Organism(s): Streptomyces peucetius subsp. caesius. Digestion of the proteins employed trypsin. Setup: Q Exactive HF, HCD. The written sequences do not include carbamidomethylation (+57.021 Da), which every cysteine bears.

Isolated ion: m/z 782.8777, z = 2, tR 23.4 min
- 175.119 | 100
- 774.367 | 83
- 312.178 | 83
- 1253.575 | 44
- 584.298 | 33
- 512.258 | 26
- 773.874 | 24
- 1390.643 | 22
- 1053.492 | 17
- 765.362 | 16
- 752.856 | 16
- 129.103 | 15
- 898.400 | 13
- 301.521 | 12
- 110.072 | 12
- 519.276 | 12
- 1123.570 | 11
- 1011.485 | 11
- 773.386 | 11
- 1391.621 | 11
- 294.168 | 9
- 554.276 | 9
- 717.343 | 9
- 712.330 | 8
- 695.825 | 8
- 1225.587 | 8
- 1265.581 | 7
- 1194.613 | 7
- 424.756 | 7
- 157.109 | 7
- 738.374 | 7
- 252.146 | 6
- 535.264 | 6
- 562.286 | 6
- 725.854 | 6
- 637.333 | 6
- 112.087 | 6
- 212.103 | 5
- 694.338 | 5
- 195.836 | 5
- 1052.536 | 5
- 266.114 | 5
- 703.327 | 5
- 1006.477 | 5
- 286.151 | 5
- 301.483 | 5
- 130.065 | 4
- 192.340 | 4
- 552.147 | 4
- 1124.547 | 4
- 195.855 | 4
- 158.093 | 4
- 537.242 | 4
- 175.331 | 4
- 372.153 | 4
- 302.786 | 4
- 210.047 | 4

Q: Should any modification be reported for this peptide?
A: Negative.

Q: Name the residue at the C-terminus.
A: R = arginine.

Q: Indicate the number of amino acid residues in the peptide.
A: Residues: 14.

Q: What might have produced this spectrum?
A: NPADRLDAAEAEHR - 0.99

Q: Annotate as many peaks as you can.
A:
y1 175.12
precursor-NH3 2+ 774.37
y2 312.18
b12 1253.58
y10 2+ 584.30
y4 512.26
precursor-H2O 2+ 773.87
b13 1390.64
b10 1053.49
y8 898.40
immonium H 110.07
y9 1011.49
y2-H2O 294.17
y13-NH3 2+ 717.34
y6 712.33
b13 2+ 695.83
a12 1225.59
y11-NH3 1265.58
y1-H2O 157.11
y13 2+ 725.85
immonium R-NH3 112.09
b2 212.10
b3-NH3 266.11
y1-NH3 158.09
b5-NH3 537.24

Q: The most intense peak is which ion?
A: What appears at m/z 175.119 is y1, namely the last residue (R), charge 1+.